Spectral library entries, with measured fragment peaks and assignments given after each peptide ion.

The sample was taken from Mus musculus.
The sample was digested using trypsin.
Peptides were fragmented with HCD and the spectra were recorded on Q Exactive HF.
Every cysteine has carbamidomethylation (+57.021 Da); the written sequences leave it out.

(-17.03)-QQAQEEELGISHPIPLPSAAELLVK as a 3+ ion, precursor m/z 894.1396
120.0804|15
129.0653|21
129.1017|9 (y1-18)
147.1121|14 (y1)
175.1183|12
183.0758|10
183.1482|21 (internal PI-28)
200.1020|47 (internal QA)
211.1429|12 (internal PI)
212.1022|18 (a2)
225.0970|18 (internal SH)
233.1643|12
240.0966|100 (b2)
241.0783|16
246.1802|18 (y2)
258.1075|22 (internal QE)
261.1582|13
311.1333|70 (b3)
312.1199|10
328.1599|33 (internal QAQ)
329.1407|13
395.2028|10 (internal GISH)
439.1917|28 (b4)
456.2071|16 (internal PSAAE)
464.2774|12 (y9^2+)
472.3460|10 (y4)
568.2333|32 (b5)
605.3392|10
692.3859|10
743.4506|10
871.5073|20 (y17^2+)
927.5468|38 (y9)
992.5839|14
993.0668|10
1057.0964|20 (y20^2+)
1108.5170|21
1121.6182|22 (y21^2+)
1137.6824|57 (y11)
1185.5360|10
1347.8176|53 (y13)
Certainty: 0.99

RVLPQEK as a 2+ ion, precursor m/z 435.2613
129.0651|19
129.1018|84 (y1-18)
130.0858|68 (y1-17)
132.0806|10
147.1121|100 (y1)
158.0918|13
175.1181|90
187.0861|14
218.1479|10
225.0969|11
226.1177|21
233.1272|15
240.1329|13
256.1754|12 (b2)
258.1436|36 (y2-18)
260.1380|39
261.1424|69
272.1687|9
276.1537|15 (y2)
278.1479|10
288.1325|23
289.1359|46
312.1643|14
321.1519|9
334.1925|23
341.2642|28 (a3)
369.2590|92 (b3)
391.2114|15
417.2239|14
418.2056|24
483.3366|31
501.2647|19 (y4)
566.3750|30 (a5)
594.3689|49 (b5)
647.3214|16
695.4169|32 (a6)
723.4094|26 (b6)
734.3540|36
741.4256|11
744.3333|9
Certainty: 0.98

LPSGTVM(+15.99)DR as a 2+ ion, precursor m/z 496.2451
120.0802|14
127.0863|54
129.1019|50
130.0859|26
133.0603|14
136.0752|81
147.1123|23
157.0963|26
158.0918|11 (y1-17)
159.0910|14
175.0912|14
175.1181|64 (y1)
183.1487|16 (a2)
185.0912|19
187.0861|12
195.0865|12
211.1427|13 (b2)
245.1236|11
258.1584|11
265.1169|20
272.1712|15
296.1239|18
301.1263|16
350.6801|49
407.7061|13 (y8-64^2+)
412.1594|15
439.7040|27 (y8^2+)
506.2728|12
563.2947|100
575.2834|15
576.2904|18
630.3178|22 (y6-64)
694.3123|30 (y6)
700.3522|29
704.3261|22
705.3322|33
717.3491|51 (y7-64)
781.3480|61 (y7)
790.4011|11
814.4001|17 (y8-64)
Certainty: 0.99

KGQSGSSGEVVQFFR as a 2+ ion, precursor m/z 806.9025
120.0804|23 (imm F)
129.1016|87
136.0752|19
175.1182|66 (y1)
183.1484|13
186.0873|17 (internal GQ)
186.1225|10 (b2)
211.1424|11
226.1168|26
235.1186|35
252.1318|17
272.1685|11
277.1530|19
297.1537|25 (b3-17)
304.9815|12
314.1808|28 (b3)
322.1869|22 (y2)
338.1802|11
366.1740|13
372.1859|53
417.2220|12
435.2335|19
469.2518|23 (y3)
597.3079|35 (y4)
696.3760|27 (y5)
699.4114|68
789.3935|23
795.4451|28 (y6)
797.8986|37 (p-18^2+)
798.3891|29 (p-17^2+)
855.4930|20
917.4299|21 (b10)
981.5086|44 (y8)
1016.4972|12 (b11)
1068.5430|48 (y9)
1144.5540|11 (b12)
1155.5715|36 (y10)
1212.5970|67 (y11)
1299.6272|100 (y12)
1484.7113|77 (y14)
Certainty: 0.99